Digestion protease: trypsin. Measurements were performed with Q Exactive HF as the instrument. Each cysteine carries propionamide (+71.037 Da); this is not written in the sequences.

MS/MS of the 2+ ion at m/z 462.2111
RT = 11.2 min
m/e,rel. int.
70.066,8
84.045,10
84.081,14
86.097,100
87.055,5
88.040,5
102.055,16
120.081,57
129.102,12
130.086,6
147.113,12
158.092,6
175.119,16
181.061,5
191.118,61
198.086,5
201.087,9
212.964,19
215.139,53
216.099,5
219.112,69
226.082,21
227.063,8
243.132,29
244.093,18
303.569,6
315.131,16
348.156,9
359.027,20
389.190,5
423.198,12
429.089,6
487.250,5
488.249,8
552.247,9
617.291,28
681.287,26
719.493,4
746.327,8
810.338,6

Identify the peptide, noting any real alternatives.
LEEETM(+15.99)R
Confidence: near certain

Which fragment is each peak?
86.097,L/I immonium
215.139,a2
243.132,b2
617.291,y5-CH4SO
681.287,y5
175.119,y1
102.055,E immonium
423.198,y3
84.045,E-H2O immonium
552.247,y4
746.327,y6-CH4SO
488.249,y4-CH4SO
810.338,y6
158.092,y1-NH3

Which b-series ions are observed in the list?
b2.